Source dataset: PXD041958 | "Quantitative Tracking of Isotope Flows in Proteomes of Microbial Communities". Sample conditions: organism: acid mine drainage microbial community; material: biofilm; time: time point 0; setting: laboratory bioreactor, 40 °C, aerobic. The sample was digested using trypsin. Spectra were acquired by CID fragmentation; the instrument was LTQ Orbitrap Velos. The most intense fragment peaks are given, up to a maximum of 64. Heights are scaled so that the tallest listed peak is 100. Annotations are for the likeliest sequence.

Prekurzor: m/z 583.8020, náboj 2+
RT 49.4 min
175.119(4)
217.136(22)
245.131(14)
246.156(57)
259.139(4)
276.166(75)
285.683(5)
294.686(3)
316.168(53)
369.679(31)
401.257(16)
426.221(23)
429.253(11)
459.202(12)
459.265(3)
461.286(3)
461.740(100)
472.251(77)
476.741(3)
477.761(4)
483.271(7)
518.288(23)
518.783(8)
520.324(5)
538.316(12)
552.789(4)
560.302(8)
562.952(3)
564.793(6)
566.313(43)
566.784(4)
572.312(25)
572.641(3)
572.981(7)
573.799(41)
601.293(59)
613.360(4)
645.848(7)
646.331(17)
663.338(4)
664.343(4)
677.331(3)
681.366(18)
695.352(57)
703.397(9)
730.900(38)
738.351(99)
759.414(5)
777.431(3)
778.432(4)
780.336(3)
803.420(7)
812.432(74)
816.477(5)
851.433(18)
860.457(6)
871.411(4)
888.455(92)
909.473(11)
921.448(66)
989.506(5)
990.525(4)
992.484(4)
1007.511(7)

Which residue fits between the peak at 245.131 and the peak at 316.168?
The observed gap, 71.037, agrees with the residue mass of alanine (A), 71.037.

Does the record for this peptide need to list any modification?
Yes. Mods: deamidation on Q6.

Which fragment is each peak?
ion	m/z
y(1) +R	175.119
y(2) +A	246.156
y(4) +PE	472.251
y(5) +Q[+0.9840]	601.293
y(6) +H	738.351
y(6)++	369.679
y(7) +L	851.433
y(7)++	426.221
y(8)++ +A	461.740
b(2) +MI	245.131
b(3) +A	316.168
b(4) +L	429.253
b(5) +H	566.313
b(6) +Q[+0.9840]	695.352
b(8) +PE	921.448
b(9) +A	992.484
a(2)	217.136
a(4)	401.257
a(5)	538.316

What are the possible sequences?
MIALHQ[+0.9840]PEAR (99%)

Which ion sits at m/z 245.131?
The identity of the m/z 245.131 peak is b(2): the first 2 residues (MI), charge 1+.

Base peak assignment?
m/z 461.740 is identified as y(8)++, representing the last 8 residues (ALHQPEAR), charge 2+.

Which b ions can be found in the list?
b2, b3, b4, b5, b6, b8 and b9.

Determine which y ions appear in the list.
y1, y2, y4, y5, y6, y7 and y8.